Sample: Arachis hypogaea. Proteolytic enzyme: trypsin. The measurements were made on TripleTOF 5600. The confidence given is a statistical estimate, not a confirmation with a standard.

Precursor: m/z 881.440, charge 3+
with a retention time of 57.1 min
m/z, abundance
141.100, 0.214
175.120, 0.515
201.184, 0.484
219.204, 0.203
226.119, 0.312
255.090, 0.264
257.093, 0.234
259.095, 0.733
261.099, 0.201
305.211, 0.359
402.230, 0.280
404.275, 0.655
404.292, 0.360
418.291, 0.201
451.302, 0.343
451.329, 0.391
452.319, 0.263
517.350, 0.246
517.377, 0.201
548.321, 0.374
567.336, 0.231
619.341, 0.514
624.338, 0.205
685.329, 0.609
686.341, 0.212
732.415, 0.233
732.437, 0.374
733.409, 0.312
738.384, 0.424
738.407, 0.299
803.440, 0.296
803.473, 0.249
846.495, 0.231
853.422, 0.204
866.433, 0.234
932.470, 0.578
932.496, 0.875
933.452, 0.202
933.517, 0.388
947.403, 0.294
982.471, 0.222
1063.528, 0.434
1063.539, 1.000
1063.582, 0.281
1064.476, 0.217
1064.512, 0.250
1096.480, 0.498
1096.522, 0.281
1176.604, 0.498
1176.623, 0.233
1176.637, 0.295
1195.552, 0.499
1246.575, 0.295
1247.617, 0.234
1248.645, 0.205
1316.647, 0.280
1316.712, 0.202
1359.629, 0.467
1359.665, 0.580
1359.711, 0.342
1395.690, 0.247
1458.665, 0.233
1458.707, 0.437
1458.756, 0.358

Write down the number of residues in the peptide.
The peptide has 19 residues.

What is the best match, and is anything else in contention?
[iTRAQ8plex]-NEAIAEMIASLVNEDGDDK[iTRAQ8plex] 0.99

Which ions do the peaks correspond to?
305.211 → whole tag
619.341 → b3
732.415 → b4
738.384 → y4
803.440 → b5
853.422 → y5
932.496 → b6
982.471 → y6
1063.539 → b7
1096.522 → y7
1176.623 → b8
1195.552 → y8
1395.690 → y10

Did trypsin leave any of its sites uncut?
There are none.